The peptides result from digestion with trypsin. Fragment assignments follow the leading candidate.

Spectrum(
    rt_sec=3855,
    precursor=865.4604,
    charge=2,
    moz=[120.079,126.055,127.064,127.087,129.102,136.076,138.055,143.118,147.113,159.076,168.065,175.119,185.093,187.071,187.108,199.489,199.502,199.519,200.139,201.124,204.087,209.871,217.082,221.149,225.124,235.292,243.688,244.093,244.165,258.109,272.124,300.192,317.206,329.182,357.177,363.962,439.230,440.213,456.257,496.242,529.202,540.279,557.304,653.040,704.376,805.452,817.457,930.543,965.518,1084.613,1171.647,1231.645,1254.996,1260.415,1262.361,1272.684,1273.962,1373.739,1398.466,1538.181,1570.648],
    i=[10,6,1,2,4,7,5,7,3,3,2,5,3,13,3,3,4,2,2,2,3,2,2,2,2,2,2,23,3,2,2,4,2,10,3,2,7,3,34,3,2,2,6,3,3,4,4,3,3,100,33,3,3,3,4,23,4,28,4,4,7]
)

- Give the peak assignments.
  175.119 (y1+), 456.257 (y4+), 557.304 (y5+), 704.376 (y6+), 817.457 (y7+), 930.543 (y8+), 1084.613 (y10+), 1171.647 (y11+), 1272.684 (y12+), 1373.739 (y13+), 187.071 (b2+), 244.093 (b3+), 357.177 (b4+), 439.230 (y4-NH3+), 540.279 (y5-NH3+), 440.213 (b5-H2O+), 159.076 (a2+), 329.182 (a4+), 185.093 (int(SP)), 120.079 (imm F)

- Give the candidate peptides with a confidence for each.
  1) DAGITTSPGLLFTPPSR (confidence 99%)

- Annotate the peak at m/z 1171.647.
  It is y11+ at m/z 1171.647: the last 11 residues (SPGLLFTPPSR), charge 1+.

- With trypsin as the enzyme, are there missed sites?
  No missed cleavages.

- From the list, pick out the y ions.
  y1, y4, y5, y6, y7, y8, y10, y11, y12 and y13.